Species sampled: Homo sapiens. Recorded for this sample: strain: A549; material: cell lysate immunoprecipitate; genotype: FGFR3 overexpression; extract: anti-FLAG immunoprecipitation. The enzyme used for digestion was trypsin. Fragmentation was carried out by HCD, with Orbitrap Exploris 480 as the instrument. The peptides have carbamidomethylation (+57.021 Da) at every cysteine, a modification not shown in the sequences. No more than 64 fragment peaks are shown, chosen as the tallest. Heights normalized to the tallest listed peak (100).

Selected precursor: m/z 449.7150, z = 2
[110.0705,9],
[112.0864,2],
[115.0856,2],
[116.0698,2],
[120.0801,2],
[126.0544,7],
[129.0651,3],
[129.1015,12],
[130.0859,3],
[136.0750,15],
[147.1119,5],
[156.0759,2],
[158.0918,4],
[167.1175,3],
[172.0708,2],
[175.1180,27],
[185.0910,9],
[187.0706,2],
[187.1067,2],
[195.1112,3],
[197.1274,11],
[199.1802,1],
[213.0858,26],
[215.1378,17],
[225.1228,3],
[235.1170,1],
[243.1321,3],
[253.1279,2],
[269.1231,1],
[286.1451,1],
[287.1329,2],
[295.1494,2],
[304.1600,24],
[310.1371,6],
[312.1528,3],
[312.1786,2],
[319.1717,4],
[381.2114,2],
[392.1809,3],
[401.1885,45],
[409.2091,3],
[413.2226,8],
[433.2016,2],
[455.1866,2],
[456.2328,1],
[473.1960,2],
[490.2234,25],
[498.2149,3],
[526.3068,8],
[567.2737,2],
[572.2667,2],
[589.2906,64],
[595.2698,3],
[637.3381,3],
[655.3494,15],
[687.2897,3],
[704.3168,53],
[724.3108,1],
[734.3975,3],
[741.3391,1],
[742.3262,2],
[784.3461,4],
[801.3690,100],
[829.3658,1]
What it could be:
1) PPDVGEER	99%
Chemical formula: C37H59N11O15 | Calculated mass: 897.4192 Da | Cleavages seen: 7 of 7 | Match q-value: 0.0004 | Protein: 7SK snRNA methylphosphate capping enzyme (MEPCE, Q7L2J0) | Residues: 109-116 | Species: Homo sapiens | Specificity: one end was not made by the enzyme
Fragment annotation: 175.12 is y1, 304.16 is y2, 433.20 is y3, 490.22 is y4, 589.29 is y5, 295.15 is y5^2, 704.32 is y6, 801.37 is y7, 401.19 is y7^2, 195.11 is b2, 310.14 is b3, 409.21 is b4, 595.27 is b6, 724.31 is b7, 158.09 is y1-NH3, 287.13 is y2-NH3, 473.20 is y4-NH3, 572.27 is y5-NH3, 286.15 is y5-H2O^2, 687.29 is y6-NH3, 784.35 is y7-NH3, 392.18 is y7-H2O^2, 167.12 is a2, 381.21 is a4, 567.27 is a6, 185.09 is PD-CO internal, 187.07 is GE internal, 213.09 is PD internal, 312.15 is PDV internal, 498.21 is PDVGE internal, 112.09 is immonium R-NH3